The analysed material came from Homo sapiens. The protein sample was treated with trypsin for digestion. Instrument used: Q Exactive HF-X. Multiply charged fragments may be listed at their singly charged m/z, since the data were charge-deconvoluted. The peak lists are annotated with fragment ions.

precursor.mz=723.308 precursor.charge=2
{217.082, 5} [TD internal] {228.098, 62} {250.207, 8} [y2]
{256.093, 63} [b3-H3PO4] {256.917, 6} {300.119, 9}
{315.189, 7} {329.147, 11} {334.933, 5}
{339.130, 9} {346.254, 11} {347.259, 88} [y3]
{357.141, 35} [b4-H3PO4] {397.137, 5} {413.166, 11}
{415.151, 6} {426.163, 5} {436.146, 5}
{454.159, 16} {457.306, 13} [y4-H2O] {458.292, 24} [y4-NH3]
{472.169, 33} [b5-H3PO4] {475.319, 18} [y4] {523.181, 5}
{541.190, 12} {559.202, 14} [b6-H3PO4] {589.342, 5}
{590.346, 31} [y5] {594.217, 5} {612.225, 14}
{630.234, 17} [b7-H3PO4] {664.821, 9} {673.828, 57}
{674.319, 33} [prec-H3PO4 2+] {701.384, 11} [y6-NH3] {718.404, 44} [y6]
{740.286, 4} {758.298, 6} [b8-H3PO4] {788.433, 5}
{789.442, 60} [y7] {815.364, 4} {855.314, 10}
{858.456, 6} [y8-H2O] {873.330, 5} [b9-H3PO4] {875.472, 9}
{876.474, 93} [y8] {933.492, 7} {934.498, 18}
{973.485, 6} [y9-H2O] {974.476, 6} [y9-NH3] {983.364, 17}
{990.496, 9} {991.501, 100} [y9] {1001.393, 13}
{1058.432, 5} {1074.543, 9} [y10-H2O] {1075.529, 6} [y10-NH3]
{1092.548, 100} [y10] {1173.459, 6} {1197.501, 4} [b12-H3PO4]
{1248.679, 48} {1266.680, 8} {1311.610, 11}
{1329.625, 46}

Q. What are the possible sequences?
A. GS[+79.9663]ETDSAQDQPVK[+4.0251] (99%)

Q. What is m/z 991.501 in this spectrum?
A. m/z 991.501 is y9: the last 9 residues (DSAQDQPVK), charge 1+.

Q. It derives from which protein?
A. Glycylpeptide N-tetradecanoyltransferase 1 (NMT1, P30419), residues 68 to 80.

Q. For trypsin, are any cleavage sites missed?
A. No.